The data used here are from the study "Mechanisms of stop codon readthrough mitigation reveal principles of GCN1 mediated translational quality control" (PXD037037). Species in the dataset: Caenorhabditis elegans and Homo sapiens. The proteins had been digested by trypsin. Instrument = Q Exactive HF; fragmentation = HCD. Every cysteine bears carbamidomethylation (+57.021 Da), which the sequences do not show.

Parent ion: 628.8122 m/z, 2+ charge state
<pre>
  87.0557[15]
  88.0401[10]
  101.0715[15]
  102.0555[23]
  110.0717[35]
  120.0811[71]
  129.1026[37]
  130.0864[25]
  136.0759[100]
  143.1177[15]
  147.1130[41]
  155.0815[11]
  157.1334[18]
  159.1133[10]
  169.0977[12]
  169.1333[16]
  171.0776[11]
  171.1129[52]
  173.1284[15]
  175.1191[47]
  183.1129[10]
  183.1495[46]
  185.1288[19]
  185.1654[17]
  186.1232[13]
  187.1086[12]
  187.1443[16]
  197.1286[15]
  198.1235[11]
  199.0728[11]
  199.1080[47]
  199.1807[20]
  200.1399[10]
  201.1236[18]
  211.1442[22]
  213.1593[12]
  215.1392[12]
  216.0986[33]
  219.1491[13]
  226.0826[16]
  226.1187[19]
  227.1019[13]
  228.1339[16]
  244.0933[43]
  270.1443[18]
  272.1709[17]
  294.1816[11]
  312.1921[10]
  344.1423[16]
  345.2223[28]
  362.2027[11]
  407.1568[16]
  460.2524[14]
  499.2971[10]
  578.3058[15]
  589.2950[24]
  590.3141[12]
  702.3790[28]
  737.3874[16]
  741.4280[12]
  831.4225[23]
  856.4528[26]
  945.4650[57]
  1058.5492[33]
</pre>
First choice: NEYLFDLNTK (firm)
Chemical formula: C57H85N13O19; Calculated mass: 1255.6085 Da; Explained intensity: 33%; Bond coverage: 6 of 9; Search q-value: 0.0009; Protein match: Tyrosine-protein phosphatase domain-containing protein (CELE_T04F3.3, Q22158); Protein's organism: Caenorhabditis elegans; Neutral mass: 1255.610 Da
Ions assigned: a1 = 87.0557, imm. D = 88.0401, imm. E = 102.0555, imm. F = 120.0811, y1-H2O = 129.1026, y1-NH3 = 130.0864, imm. Y = 136.0759, y1 = 147.1130, a2 = 216.0986, b2-H2O = 226.0826, b2 = 244.0933, y3 = 362.2027, b3 = 407.1568, y5 = 590.3141, y6 = 737.3874
Probable co-eluting peptide: TPLNEIEDAVR (2+), giving y1 = 175.1191, b2 = 199.1080, b3 = 312.1921, y3 = 345.2223, y4 = 460.2524, y5 = 589.2950, y6 = 702.3790, y7 = 831.4225, y8 = 945.4650, y9 = 1058.5492